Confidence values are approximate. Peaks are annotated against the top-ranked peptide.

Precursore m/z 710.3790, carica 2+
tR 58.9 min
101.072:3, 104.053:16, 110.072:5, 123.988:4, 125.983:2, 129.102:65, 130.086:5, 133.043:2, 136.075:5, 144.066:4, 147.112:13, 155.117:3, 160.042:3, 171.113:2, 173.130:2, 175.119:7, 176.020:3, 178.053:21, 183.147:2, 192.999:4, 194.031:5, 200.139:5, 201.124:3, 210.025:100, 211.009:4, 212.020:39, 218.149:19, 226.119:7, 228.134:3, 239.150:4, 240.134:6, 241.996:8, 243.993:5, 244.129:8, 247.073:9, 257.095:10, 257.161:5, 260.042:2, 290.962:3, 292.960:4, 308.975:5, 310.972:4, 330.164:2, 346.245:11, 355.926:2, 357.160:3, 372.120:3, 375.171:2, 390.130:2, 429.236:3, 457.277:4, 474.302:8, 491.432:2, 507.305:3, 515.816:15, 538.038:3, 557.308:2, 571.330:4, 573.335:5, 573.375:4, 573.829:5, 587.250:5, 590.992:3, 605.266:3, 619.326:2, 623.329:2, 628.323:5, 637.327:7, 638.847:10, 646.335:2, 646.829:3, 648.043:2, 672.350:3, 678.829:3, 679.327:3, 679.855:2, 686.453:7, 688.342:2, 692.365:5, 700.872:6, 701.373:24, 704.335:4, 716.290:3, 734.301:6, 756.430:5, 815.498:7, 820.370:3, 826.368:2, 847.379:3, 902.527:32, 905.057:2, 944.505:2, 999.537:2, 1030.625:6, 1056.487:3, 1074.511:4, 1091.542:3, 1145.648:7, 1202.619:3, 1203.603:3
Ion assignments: immonium Q (101.072), immonium M (104.053), y1-H2O (129.102), y1-NH3 (130.086), b1 (144.066), y1 (147.112), y2-H2O (200.139), y2-NH3 (201.124), y2 (218.149), b2-H2O (257.095), internal SEL (330.164), y3 (346.245), b3-H2O (372.120), internal MDK (375.171), b3 (390.130), internal SELV (429.236), y4-NH3 (457.277), y4 (474.302), y9-NH3(2+) (507.305), y9(2+) (515.816), y10(2+) (573.335), y5 (573.375), b5-H2O (587.250), b5 (605.266), b11-H2O(2+) (628.323), b11(2+) (637.327), y11(2+) (638.847), y6 (686.453), p-H2O(2+) (701.373), b6-H2O (716.290), b6 (734.301), y7 (815.498), b7 (847.379), y8 (902.527), y9 (1030.625), b9 (1074.511), y10 (1145.648), b10 (1202.619)
Peptide call: (ac)-TMDKSELVQKAK, 99%
Elemental formula: C60H106N16O21S; Intensity explained: 47%; Bonds covered: 11 of 11; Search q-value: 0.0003; Residues the ladder does not order: none

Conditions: Species in the dataset: Homo sapiens and Mus musculus. The digest was prepared with trypsin. These spectra were measured on Q Exactive.